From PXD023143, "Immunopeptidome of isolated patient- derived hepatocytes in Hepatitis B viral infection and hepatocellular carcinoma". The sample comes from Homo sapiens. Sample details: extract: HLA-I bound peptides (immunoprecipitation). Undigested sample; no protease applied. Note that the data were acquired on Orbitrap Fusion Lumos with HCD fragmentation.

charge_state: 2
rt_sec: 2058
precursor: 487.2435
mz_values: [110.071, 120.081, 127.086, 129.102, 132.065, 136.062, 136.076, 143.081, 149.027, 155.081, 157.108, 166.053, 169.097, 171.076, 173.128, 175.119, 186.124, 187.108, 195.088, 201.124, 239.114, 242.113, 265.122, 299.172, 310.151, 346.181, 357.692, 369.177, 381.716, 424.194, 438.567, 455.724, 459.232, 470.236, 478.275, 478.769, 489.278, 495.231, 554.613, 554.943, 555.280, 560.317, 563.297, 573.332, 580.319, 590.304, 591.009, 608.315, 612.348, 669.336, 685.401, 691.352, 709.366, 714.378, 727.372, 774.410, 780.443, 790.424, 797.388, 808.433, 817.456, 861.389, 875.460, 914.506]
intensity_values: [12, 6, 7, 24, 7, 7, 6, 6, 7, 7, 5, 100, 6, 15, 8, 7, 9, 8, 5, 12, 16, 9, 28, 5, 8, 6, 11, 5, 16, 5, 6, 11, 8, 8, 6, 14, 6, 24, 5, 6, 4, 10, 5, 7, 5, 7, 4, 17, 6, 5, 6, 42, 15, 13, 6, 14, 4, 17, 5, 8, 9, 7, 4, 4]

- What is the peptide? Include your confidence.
    THANALTVM[Oxidation] | confident, 99%

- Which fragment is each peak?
  immonium H	110.071
y1	166.053
y2-CH4SO	201.124
b2	239.114
y2	265.122
int(NAL)	299.172
b3	310.151
b7-H2O 2+	346.181
b4	424.194
b5	495.231
a6	580.319
b6-H2O	590.304
b6	608.315
b7-H2O	691.352
b7	709.366
b8-H2O	790.424
b8	808.433

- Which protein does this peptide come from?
  Band 3 anion transport protein (SLC4A1, P02730), residues 733 to 741; the same sequence is also encoded elsewhere (other genes: 1).

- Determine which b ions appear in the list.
  b2, b3, b4, b5, b6, b7 and b8.

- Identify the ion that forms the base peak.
  The peak at m/z 166.053 is y1: the last residue (M), charge 1+.